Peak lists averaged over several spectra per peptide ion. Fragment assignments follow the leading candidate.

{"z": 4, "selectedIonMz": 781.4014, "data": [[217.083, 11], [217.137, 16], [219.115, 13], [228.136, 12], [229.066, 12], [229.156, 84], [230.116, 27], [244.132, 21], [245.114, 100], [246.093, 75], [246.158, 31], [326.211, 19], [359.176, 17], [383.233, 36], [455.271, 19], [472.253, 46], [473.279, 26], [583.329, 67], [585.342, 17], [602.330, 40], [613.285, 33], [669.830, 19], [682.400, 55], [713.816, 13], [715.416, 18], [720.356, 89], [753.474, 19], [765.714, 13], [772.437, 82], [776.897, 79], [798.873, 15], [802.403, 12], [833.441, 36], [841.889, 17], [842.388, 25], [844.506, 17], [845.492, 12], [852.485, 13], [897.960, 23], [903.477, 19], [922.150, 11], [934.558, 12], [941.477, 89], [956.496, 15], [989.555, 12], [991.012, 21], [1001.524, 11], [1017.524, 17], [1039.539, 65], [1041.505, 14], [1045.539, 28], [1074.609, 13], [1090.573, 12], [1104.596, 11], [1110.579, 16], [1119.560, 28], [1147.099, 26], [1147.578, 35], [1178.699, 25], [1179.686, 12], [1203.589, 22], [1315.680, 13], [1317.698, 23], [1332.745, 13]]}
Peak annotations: 246.16 [y2+]; 602.33 [y5+]; 715.42 [y6+]; 772.44 [y7+]; 903.48 [y8+]; 1017.52 [y9+]; 613.29 [y11++]; 669.83 [y12++]; 720.36 [y13++]; 776.90 [y14++]; 833.44 [y15++]; 897.96 [y16++]; 941.48 [y17++]; 991.01 [y18++]; 1039.54 [y19++]; 922.15 [y25+++]; 246.09 [b2+]; 359.18 [b3+]; 1045.54 [b9+]; 1110.58 [b20++]; 455.27 [y4-H2O+]; 229.07 [b2-NH3+]; 217.08 [internal SE]; 228.14 [internal NL]
Top hit: MNLTELKNTPVSELITLGENMGLENLAR + a sodium ion in place of a proton (+21.982 Da) (site open)
Certainty: very strong
Other candidates: none

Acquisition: Source organism: Escherichia coli. Acquired with HCD fragmentation.